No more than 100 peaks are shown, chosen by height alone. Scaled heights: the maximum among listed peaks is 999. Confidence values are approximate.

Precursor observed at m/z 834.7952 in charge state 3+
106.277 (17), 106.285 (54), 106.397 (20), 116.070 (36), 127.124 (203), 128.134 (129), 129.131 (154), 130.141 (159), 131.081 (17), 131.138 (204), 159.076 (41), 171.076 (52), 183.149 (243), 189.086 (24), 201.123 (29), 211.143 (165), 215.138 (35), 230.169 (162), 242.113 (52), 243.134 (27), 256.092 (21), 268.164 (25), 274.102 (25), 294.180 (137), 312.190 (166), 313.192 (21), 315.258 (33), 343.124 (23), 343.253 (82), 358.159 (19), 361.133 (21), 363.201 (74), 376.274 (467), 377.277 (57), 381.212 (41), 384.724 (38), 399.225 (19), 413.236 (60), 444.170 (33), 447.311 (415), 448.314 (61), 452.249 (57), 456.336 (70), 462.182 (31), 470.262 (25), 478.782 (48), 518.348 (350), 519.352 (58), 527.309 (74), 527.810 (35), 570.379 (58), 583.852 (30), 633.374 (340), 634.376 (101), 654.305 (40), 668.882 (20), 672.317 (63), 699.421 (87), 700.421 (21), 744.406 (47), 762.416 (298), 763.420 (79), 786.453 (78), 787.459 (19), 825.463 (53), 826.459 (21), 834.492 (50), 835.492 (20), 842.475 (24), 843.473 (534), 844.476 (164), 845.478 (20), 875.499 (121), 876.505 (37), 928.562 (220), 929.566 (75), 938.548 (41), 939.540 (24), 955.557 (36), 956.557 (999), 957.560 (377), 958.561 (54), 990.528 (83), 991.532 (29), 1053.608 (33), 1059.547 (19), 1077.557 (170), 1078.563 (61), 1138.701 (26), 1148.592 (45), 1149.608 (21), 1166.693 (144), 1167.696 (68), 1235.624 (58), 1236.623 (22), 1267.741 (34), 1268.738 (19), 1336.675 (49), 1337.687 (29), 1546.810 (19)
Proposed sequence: (+229.16)-ILNESGLPITSASDLEDAAK(+229.16)
Posterior probability: 0.99
Close rivals: n/a
Modified residues: a TMT 6/10/11-plex tag on the N-terminus and a TMT 6/10/11-plex tag on K20; Theoretical neutral mass: 2501.3630 Da; Protein: Succinate--CoA ligase [GDP-forming] subunit beta, mitochondrial (SUCLG2, Q5ZL37); Stretches of unproven order: none
Ion assignments: 127.12 -> tag reporter; 128.13 -> tag reporter; 129.13 -> tag reporter; 130.14 -> tag reporter; 131.08 -> SA-CO internal; 131.14 -> tag reporter; 159.08 -> SA internal; 171.08 -> TS-H2O internal; 183.15 -> LP-CO internal; 189.09 -> TS internal; 211.14 -> LP internal; 215.14 -> IT internal; 230.17 -> cleaved tag; 243.13 -> LE internal; 256.09 -> ESG-H2O internal; 268.16 -> GLP internal; 274.10 -> ESG internal; 294.18 -> PIT-H2O internal; 312.19 -> PIT internal; 313.19 -> PIT internal M+1; 315.26 -> a1; 343.25 -> b1; 358.16 -> DLE internal; 361.13 -> SASD internal; 376.27 -> y1; 377.28 -> y1 M+1; 447.31 -> y2; 448.31 -> y2 M+1; 456.34 -> b2; 470.26 -> PITSA internal; 518.35 -> y3; 519.35 -> y3 M+1; 570.38 -> b3; 633.37 -> y4; 634.38 -> y4 M+1; 699.42 -> b4; 700.42 -> b4 M+1; 744.41 -> y5-H2O; 762.42 -> y5; 763.42 -> y5 M+1; 786.45 -> b5; 787.46 -> b5 M+1; 825.46 -> b6-H2O; 826.46 -> b6-H2O M+1; 843.47 -> b6; 844.48 -> b6 M+1; 845.48 -> b6 M+2; 875.50 -> y6; 876.51 -> y6 M+1; 928.56 -> a7; 929.57 -> a7 M+1; 938.55 -> b7-H2O; 956.56 -> b7; 957.56 -> b7 M+1; 958.56 -> b7 M+2; 990.53 -> y7; 991.53 -> y7 M+1; 1053.61 -> b8; 1059.55 -> y8-H2O; 1077.56 -> y8; 1078.56 -> y8 M+1; 1138.70 -> a9; 1148.59 -> y9; 1166.69 -> b9; 1167.70 -> b9 M+1; 1235.62 -> y10; 1236.62 -> y10 M+1; 1267.74 -> b10; 1268.74 -> b10 M+1; 1336.68 -> y11; 1337.69 -> y11 M+1; 1546.81 -> y13

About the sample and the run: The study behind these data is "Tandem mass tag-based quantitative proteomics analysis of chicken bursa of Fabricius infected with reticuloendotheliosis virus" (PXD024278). Species: Gallus gallus. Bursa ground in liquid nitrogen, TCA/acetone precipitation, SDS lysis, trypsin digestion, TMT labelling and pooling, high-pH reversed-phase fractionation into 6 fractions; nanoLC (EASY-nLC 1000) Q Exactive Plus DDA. Conditions of this sample: strain: specific-pathogen-free chicken; material: bursa of Fabricius; fraction: 8. Proteolysis was carried out with trypsin. Fragmentation: HCD; instrument: Q Exactive Plus.